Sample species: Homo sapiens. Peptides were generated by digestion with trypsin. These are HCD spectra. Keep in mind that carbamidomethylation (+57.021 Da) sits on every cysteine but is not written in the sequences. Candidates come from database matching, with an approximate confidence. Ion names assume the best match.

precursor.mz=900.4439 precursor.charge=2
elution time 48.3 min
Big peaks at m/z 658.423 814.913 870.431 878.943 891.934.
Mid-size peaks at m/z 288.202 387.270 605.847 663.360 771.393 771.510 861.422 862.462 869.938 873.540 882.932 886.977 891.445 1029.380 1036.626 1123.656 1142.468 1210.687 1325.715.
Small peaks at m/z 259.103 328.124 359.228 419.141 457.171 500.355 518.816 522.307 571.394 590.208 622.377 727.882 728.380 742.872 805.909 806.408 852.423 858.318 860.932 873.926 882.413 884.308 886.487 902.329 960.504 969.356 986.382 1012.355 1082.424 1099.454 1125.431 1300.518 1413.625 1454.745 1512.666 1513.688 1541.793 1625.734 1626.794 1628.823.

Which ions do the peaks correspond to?
288.20 y2 | 387.27 y3 | 500.36 y4 | 571.39 y5 | 658.42 y6 | 771.51 y7 | 1036.63 y9 | 518.82 y9 2+ | 1123.66 y10 | 1210.69 y11 | 605.85 y11 2+ | 1325.72 y12 | 663.36 y12 2+ | 1454.75 y13 | 727.88 y13 2+ | 1541.79 y14 | 771.39 y14 2+ | 1628.82 y15 | 814.91 y15 2+ | 259.10 b2 | 590.21 b5 | 1029.38 b9 | 1142.47 b10 | 1413.63 b13 | 805.91 y15-H2O 2+ | 806.41 y15-NH3 2+ | 328.12 b3-H2O | 457.17 b4-H2O | 884.31 b8-NH3 | 1012.36 b9-NH3 | 1125.43 b10-NH3 | 891.45 precursor-H2O 2+ | 891.93 precursor-NH3 2+ | 419.14 SSED internal | 728.38 y13 2+ 13C

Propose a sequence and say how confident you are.
(+43.01)-QSSEDSSHQISALVLR
Est. probability: 99%
Next best: none

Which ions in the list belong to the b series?
b2, b5, b9, b10 and b13.

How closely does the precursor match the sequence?
Computed m/z 900.4478, giving -4.3 ppm error.